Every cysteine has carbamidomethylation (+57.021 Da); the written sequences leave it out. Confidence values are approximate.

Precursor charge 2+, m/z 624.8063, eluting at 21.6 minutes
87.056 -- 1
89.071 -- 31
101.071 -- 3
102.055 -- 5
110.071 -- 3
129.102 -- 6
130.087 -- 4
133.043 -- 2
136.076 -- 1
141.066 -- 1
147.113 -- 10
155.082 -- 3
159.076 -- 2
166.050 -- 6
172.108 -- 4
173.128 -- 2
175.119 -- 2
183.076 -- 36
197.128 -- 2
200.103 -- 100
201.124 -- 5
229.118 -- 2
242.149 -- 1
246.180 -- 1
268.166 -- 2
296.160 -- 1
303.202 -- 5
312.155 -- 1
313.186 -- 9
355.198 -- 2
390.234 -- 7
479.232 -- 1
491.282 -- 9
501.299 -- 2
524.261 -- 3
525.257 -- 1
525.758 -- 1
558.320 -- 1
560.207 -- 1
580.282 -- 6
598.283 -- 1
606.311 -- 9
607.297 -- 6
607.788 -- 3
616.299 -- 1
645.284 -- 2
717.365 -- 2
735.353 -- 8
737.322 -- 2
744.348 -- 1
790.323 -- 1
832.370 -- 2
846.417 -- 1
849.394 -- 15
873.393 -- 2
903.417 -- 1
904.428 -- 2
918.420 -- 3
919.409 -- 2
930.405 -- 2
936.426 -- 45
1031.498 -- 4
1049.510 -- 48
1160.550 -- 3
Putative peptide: AQLSNEDTSGVK
Match confidence: near certain, 99%
Lower-ranked matches: none
PTMs: none; Error: -1.1 ppm; Bonds covered: 10 of 11; Protein: Uncharacterized protein (GL50803_004597, A0A644F7D5); Taxon: Giardia intestinalis; Observed mass: 1247.598 Da; Stretches of unproven order: A1-Q2
Interpreted peaks: 87.056 = imm N | 101.071 = imm Q | 102.055 = imm E | 129.102 = y1-18 | 130.087 = y1-17 | 147.113 = y1 | 172.108 = a2 | 173.128 = int LS-28 | 183.076 = b2-17 | 200.103 = b2 | 201.124 = int LS | 242.149 = int QL | 246.180 = y2 | 296.160 = b3-17 | 303.202 = y3 | 313.186 = b3 | 390.234 = y4 | 491.282 = y5 | 525.257 = y10^2 | 525.758 = y10^2 iso1 | 580.282 = y11-18^2 | 606.311 = y6 | 616.299 = precursor-17^2 | 735.353 = y7 | 832.370 = y8-17 | 849.394 = y8 | 918.420 = y9-18 | 936.426 = y9 | 1031.498 = y10-18 | 1049.510 = y10 | 1160.550 = y11-17

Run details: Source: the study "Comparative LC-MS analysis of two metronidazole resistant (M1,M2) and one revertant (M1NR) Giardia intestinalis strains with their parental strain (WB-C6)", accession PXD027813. The sample was taken from Giardia lamblia ATCC 50803. Sample conditions: material: trophozoite cells; medium: TYI-S-33; strain: WB-C6; genotype: parental, metronidazole sensitive. Peptides were generated by digestion with trypsin. The instrument in this experiment was Q Exactive Plus; ions were fragmented by HCD.